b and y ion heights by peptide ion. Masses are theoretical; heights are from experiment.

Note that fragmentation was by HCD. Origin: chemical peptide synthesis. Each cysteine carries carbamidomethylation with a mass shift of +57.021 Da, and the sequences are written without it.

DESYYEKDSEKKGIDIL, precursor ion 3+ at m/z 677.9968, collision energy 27
moz 132.1019 height 29 annotation y1
moz 245.0768 height 57 annotation b2
moz 245.1860 height 11 annotation y2
moz 332.1089 height 18 annotation b3
moz 495.1722 height 3 annotation b4
moz 501.7951 height 10 annotation y9²⁺
moz 623.3561 height 9 annotation y11²⁺
moz 658.4134 height 3 annotation y6
moz 687.8774 height 10 annotation y12²⁺
moz 769.4091 height 36 annotation y13²⁺
moz 786.5084 height 3 annotation y7
moz 836.8887 height 7 annotation b14²⁺
moz 850.9407 height 31 annotation y14²⁺
moz 894.4567 height 100 annotation y15²⁺
moz 950.9442 height 31 annotation b16²⁺
moz 1030.4000 height 5 annotation b8

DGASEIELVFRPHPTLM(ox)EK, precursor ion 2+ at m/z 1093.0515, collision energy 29
moz 147.1128 height 22 annotation y1
moz 244.0928 height 19 annotation b3
moz 423.1908 height 22 annotation y3
moz 460.1674 height 30 annotation b5
moz 536.2748 height 32 annotation y4
moz 702.2941 height 41 annotation b7
moz 734.3753 height 100 annotation y6
moz 806.9294 height 21 annotation y13²⁺
moz 815.3781 height 44 annotation b8
moz 863.4714 height 49 annotation y14²⁺
moz 914.4465 height 47 annotation b9
moz 955.4775 height 47 annotation b17²⁺
moz 968.4870 height 46 annotation y8
moz 1019.9988 height 75 annotation b18²⁺
moz 1035.5381 height 95 annotation y18²⁺
moz 1124.5881 height 38 annotation y9
moz 1217.6161 height 59 annotation b11
moz 1271.6565 height 30 annotation y10

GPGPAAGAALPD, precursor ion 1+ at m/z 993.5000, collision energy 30
moz 155.0815 height 4 annotation b2
moz 212.1030 height 4 annotation b3
moz 231.0975 height 12 annotation y2
moz 309.1557 height 6 annotation b4
moz 344.1816 height 2 annotation y3
moz 380.1928 height 29 annotation b5
moz 451.2299 height 45 annotation b6
moz 508.2514 height 14 annotation b7
moz 579.2885 height 24 annotation b8
moz 614.3144 height 2 annotation y7
moz 650.3256 height 52 annotation b9
moz 763.4097 height 100 annotation b10
moz 782.4043 height 3 annotation y9
moz 860.4625 height 3 annotation b11

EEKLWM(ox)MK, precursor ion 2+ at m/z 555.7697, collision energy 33
moz 147.1128 height 100 annotation y1
moz 259.0925 height 10 annotation b2
moz 278.1533 height 24 annotation y2
moz 387.1874 height 8 annotation b3
moz 425.1887 height 42 annotation y3
moz 426.7271 height 34 annotation y6²⁺
moz 500.2715 height 15 annotation b4
moz 611.2680 height 81 annotation y4
moz 724.3521 height 62 annotation y5
moz 852.4470 height 24 annotation y6
moz 964.4267 height 6 annotation b7

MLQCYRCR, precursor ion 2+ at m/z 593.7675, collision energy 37
moz 175.1190 height 100 annotation y1
moz 245.1318 height 74 annotation b2
moz 327.6606 height 15 annotation y4²⁺
moz 335.1496 height 76 annotation y2
moz 373.1904 height 29 annotation b3
moz 407.6760 height 21 annotation y5²⁺
moz 471.7053 height 53 annotation y6²⁺
moz 491.2507 height 6 annotation y3
moz 528.2473 height 76 annotation y7²⁺
moz 533.2211 height 6 annotation b4
moz 654.3140 height 24 annotation y4
moz 814.3447 height 18 annotation y5
moz 852.3855 height 35 annotation b6
moz 942.4033 height 21 annotation y6
moz 1012.4161 height 18 annotation b7

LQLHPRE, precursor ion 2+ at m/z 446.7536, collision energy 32
moz 148.0604 height 12 annotation y1
moz 242.1499 height 49 annotation b2
moz 269.6403 height 10 annotation y4²⁺
moz 304.1616 height 6 annotation y2
moz 326.1823 height 11 annotation y5²⁺
moz 390.2116 height 4 annotation y6²⁺
moz 401.2143 height 87 annotation y3
moz 492.2929 height 3 annotation b4
moz 538.2732 height 65 annotation y4
moz 651.3573 height 100 annotation y5
moz 779.4158 height 18 annotation y6

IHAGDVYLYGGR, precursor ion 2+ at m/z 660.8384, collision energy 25
moz 251.1503 height 72 annotation b2
moz 289.1619 height 4 annotation y3
moz 322.1874 height 22 annotation b3
moz 379.2088 height 2 annotation b4
moz 452.2252 height 4 annotation y4
moz 494.2358 height 6 annotation b5
moz 565.3093 height 5 annotation y5
moz 593.3042 height 7 annotation b6
moz 604.2964 height 94 annotation y11²⁺
moz 728.3726 height 10 annotation y6
moz 756.3675 height 3 annotation b7
moz 827.4410 height 9 annotation y7
moz 869.4516 height 2 annotation b8
moz 942.4680 height 4 annotation y8
moz 999.4894 height 30 annotation y9
moz 1032.5149 height 2 annotation b9
moz 1070.5265 height 100 annotation y10

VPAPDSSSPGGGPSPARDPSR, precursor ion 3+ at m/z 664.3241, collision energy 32
moz 175.1190 height 6 annotation y1
moz 197.1284 height 24 annotation b2
moz 268.1656 height 14 annotation b3
moz 359.2037 height 63 annotation y3
moz 480.2453 height 1 annotation b5
moz 577.2891 height 2 annotation y12²⁺
moz 625.8154 height 29 annotation y13²⁺
moz 669.3315 height 11 annotation y14²⁺
moz 712.8475 height 11 annotation y15²⁺
moz 756.3635 height 42 annotation y16²⁺
moz 813.8770 height 23 annotation y17²⁺
moz 816.8843 height 9 annotation b18²⁺
moz 862.4033 height 100 annotation y18²⁺
moz 897.9219 height 40 annotation y19²⁺
moz 946.4483 height 9 annotation y20²⁺

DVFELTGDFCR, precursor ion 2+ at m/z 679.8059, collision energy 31
moz 175.1190 height 7 annotation y1
moz 215.1026 height 36 annotation b2
moz 335.1496 height 4 annotation y2
moz 362.1711 height 24 annotation b3
moz 378.1607 height 2 annotation y6²⁺
moz 482.2180 height 32 annotation y3
moz 491.2137 height 17 annotation b4
moz 597.2449 height 10 annotation y4
moz 604.2977 height 3 annotation b5
moz 654.2664 height 65 annotation y5
moz 705.3454 height 1 annotation b6
moz 755.3141 height 100 annotation y6
moz 868.3982 height 74 annotation y7
moz 997.4407 height 44 annotation y8
moz 1144.5092 height 27 annotation y9

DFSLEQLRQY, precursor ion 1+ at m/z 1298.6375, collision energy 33
moz 263.1026 height 6 annotation b2
moz 310.1397 height 5 annotation y2
moz 350.1347 height 20 annotation b3
moz 463.2187 height 10 annotation b4
moz 466.2408 height 10 annotation y3
moz 579.3250 height 8 annotation y4
moz 592.2613 height 21 annotation b5
moz 707.3835 height 41 annotation y5
moz 720.3199 height 13 annotation b6
moz 833.4039 height 9 annotation b7
moz 836.4261 height 4 annotation y6
moz 949.5101 height 4 annotation y7
moz 989.5051 height 27 annotation b8
moz 1036.5422 height 5 annotation y8
moz 1117.5636 height 9 annotation b9
moz 1183.6106 height 100 annotation y9

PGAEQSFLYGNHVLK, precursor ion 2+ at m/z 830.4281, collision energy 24
moz 355.1612 height 50 annotation b4
moz 651.2991 height 50 annotation b12²⁺
moz 667.3886 height 50 annotation y6
moz 700.8333 height 100 annotation b13²⁺
moz 757.3754 height 100 annotation b14²⁺
moz 1177.6365 height 50 annotation y10

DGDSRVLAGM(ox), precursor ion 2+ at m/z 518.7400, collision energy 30
moz 166.0532 height 70 annotation y1
moz 173.0557 height 9 annotation b2
moz 223.0747 height 100 annotation y2
moz 288.0826 height 6 annotation b3
moz 294.1118 height 45 annotation y3
moz 407.1959 height 9 annotation y4
moz 461.2266 height 6 annotation y9²⁺
moz 506.2643 height 5 annotation y5
moz 531.2158 height 9 annotation b5
moz 630.2842 height 12 annotation b6
moz 662.3654 height 8 annotation y6
moz 743.3682 height 66 annotation b7
moz 749.3975 height 6 annotation y7
moz 814.4053 height 93 annotation b8
moz 864.4244 height 9 annotation y8
moz 871.4268 height 46 annotation b9

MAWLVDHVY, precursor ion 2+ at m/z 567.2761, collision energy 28
moz 182.0812 height 55 annotation y1
moz 203.0849 height 48 annotation b2
moz 281.1496 height 5 annotation y2
moz 389.1642 height 58 annotation b3
moz 418.2085 height 13 annotation y3
moz 427.2049 height 9 annotation b7²⁺
moz 466.2372 height 41 annotation y7²⁺
moz 502.2483 height 16 annotation b4
moz 533.2354 height 32 annotation y4
moz 601.3167 height 3 annotation b5
moz 632.3038 height 89 annotation y5
moz 745.3879 height 100 annotation y6
moz 853.4025 height 10 annotation b7
moz 931.4672 height 100 annotation y7
moz 952.4709 height 16 annotation b8
moz 1002.5043 height 55 annotation y8

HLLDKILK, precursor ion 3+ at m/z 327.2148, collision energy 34
moz 147.1128 height 28 annotation y1
moz 251.1503 height 100 annotation b2
moz 260.1969 height 5 annotation y2
moz 364.2343 height 23 annotation b3
moz 479.2613 height 72 annotation b4
moz 501.3759 height 3 annotation y4
moz 616.4028 height 4 annotation y5
moz 729.4869 height 1 annotation y6